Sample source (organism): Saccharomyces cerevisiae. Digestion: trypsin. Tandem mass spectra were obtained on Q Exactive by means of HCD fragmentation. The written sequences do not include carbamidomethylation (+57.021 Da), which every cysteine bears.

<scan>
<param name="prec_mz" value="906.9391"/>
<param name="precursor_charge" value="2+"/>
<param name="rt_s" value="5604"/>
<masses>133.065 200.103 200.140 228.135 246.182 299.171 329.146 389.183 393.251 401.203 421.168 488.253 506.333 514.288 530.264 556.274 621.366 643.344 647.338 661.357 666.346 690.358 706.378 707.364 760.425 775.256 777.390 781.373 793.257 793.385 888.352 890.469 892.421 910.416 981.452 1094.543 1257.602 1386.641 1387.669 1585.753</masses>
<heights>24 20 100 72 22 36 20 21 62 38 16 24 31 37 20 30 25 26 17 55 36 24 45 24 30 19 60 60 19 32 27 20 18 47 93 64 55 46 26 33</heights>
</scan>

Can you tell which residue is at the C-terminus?
That is lysine (K).

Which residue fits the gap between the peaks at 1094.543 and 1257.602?
They sit 163.059 apart, and that matches tyrosine (Y) (residue mass 163.063).

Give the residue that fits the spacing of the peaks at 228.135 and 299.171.
They sit 71.036 apart, and that matches alanine (A) (residue mass 71.037).

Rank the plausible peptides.
NIAQEYLAEN(+0.98)GFDTVK, near certain

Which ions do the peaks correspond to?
{"a2": 200.14, "y9": 981.45, "b2": 228.14, "y10": 1094.54, "y7": 781.37, "y11": 1257.60, "y8": 910.42, "y12": 1386.64, "y6": 666.35, "b3": 299.17, "y14": 1585.75, "y14 2+": 793.39, "b5": 556.27, "y2": 246.18, "int(AQ)": 200.10, "int(AQE)": 329.15}

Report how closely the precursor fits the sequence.
Against the calculated m/z of 906.9362, the error is +3.2 ppm.